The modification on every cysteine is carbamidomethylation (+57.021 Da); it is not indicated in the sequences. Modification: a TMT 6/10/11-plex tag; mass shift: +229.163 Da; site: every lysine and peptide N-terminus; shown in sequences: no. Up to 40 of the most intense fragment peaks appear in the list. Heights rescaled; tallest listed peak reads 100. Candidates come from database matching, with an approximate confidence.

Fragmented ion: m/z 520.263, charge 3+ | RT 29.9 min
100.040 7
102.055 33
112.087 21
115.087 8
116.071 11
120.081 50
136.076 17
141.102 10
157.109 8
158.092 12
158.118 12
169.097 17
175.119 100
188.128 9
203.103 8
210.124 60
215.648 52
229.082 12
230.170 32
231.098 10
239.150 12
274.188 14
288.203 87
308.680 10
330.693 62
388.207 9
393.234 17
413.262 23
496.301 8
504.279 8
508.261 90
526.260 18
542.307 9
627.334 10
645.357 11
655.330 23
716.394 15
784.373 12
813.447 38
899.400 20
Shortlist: {"YDFEDTEVRR": 0.99}
Formula: C65[13C]4H104N17[15N]O23; Calculated monoisotopic mass: 1557.7626 Da; Cleavages seen: 7 of 9; Protein: Voltage-dependent L-type calcium channel subunit alpha-1S (Cacna1s, Q02789); Species: Mus musculus; Order not shown by the fragments: T6-E7, V8-R9
Peak assignments: 175.119 = y1 | 215.648 = y3++ | 330.693 = y5++ | 388.207 = y6++ | 526.260 = y8++ | 393.234 = b1 | 508.261 = b2 | 655.330 = b3 | 784.373 = b4 | 899.400 = b5 | 157.109 = y1-H2O | 158.092 = y1-NH3 | 413.262 = y3-NH3 | 542.307 = y4-NH3 | 627.334 = a3 | 203.103 = internal TE-CO | 231.098 = internal TE | 102.055 = immonium E | 112.087 = immonium R-NH3 | 120.081 = immonium F | 136.076 = immonium Y | 230.170 = intact tag

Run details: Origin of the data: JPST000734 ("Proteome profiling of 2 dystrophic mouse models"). Biological source: Mus musculus. enzyme=trypsin. Instrument = Q Exactive; fragmentation = HCD.